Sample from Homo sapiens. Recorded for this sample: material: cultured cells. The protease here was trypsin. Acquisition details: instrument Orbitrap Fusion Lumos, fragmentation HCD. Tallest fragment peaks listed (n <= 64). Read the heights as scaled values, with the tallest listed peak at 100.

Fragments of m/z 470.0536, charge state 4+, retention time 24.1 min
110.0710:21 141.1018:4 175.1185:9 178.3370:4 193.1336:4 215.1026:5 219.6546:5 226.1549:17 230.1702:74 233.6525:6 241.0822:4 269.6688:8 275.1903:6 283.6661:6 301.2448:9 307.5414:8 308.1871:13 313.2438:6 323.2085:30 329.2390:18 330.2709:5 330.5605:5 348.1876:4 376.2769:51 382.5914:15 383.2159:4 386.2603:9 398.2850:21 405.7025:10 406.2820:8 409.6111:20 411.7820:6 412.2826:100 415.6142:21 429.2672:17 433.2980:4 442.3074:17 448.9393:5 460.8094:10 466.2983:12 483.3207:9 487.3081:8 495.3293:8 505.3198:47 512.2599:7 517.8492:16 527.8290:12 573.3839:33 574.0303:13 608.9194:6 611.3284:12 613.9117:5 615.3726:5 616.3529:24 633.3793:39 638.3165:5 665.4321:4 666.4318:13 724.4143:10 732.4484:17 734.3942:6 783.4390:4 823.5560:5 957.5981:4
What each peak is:
y1: 376.28
y2: 505.32
y3: 633.38
y4: 732.45
b6(2+): 573.38
b6(3+): 382.59
b7(3+): 415.61
y2-H2O: 487.31
y3-H2O: 615.37
y3-NH3: 616.35
y3-H2O(2+): 308.19
b7-H2O(2+): 613.91
immonium H: 110.07
tag ion: 230.17
Proposed peptide: VHK[+229.1629]PPK[+229.1629]VQEK[+229.1629]
Confidence: 70%